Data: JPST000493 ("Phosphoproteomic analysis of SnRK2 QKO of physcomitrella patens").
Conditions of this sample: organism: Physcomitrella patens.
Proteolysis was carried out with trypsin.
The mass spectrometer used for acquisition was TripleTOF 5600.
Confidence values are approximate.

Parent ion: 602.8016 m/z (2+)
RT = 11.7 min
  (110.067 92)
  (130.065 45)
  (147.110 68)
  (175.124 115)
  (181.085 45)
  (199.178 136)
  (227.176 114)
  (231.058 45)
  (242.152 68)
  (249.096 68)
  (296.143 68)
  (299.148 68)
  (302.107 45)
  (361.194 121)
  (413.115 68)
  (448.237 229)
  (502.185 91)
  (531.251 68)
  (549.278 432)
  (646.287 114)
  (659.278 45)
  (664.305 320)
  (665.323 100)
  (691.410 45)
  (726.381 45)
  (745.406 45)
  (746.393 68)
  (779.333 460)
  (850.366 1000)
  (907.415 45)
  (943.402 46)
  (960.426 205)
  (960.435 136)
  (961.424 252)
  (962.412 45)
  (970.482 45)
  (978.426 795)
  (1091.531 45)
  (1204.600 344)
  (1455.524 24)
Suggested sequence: LLQADDTSWR
Certainty: firm
PTMs: none | Calculated mass: 1203.5884 Da | Precursor mass error: +0.2 ppm | Precursor neutral mass: 1203.589 Da | Order taken from the database: W9-R10
Marked peaks: a2+ 199.178, b2+ 227.176, internal-LQ 242.152, y2+ 361.194, y3+ 448.237, y4+ 549.278, y5-H2O+ 646.287, y5+ 664.305, y6+ 779.333, y7+ 850.366, y8-H2O+ 960.426, y8+ 978.426, y9+ 1091.531, precursor+ 1204.600